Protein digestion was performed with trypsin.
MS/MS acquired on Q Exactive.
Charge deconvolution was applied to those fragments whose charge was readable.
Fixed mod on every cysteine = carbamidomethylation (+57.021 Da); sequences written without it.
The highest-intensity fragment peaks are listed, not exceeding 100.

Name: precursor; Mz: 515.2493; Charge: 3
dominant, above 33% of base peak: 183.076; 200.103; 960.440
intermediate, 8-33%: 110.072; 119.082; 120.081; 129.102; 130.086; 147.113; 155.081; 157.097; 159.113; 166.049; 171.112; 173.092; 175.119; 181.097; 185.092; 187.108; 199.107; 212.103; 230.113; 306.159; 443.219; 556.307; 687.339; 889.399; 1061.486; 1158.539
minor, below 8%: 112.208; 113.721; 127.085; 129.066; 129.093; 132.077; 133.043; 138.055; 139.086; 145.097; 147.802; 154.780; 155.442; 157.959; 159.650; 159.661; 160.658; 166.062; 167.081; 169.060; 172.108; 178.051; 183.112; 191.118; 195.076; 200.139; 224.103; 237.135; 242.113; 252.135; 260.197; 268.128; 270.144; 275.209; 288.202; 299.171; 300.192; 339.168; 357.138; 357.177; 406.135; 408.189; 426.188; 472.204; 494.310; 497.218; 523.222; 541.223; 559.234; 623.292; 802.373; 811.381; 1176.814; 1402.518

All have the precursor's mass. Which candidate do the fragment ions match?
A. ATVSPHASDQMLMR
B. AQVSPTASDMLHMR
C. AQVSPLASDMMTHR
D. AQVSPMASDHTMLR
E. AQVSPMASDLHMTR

Pick B, AQVSPTASDMLHMR.

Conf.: 0.99
Explained peaks:
| m/z | ion |
|---|---|
| 175.119 | y1 |
| 306.159 | y2 |
| 443.219 | y3 |
| 556.307 | y4 |
| 687.339 | y5 |
| 802.373 | y6 |
| 889.399 | y7 |
| 960.440 | y8 |
| 1061.486 | y9 |
| 1158.539 | y10 |
| 623.292 | y11++ |
| 200.103 | b2 |
| 299.171 | b3 |
| 426.188 | y3-NH3 |
| 270.144 | y4-NH3++ |
| 183.076 | b2-NH3 |
| 172.108 | a2 |
| 145.097 | internal TA-CO |
| 155.081 | internal TA-H2O |
| 157.097 | internal SP-CO |
| 159.113 | internal VS-CO |
| 167.081 | internal SP-H2O |
| 171.112 | internal PT-CO |
| 173.092 | internal TA |
| 181.097 | internal PT-H2O |
| 185.092 | internal SP |
| 187.108 | internal VS |
| 199.107 | internal PT |
| 357.177 | internal SPTA |
| 472.204 | internal PTASD |
| 497.218 | internal DMLH |
| 110.072 | H immonium |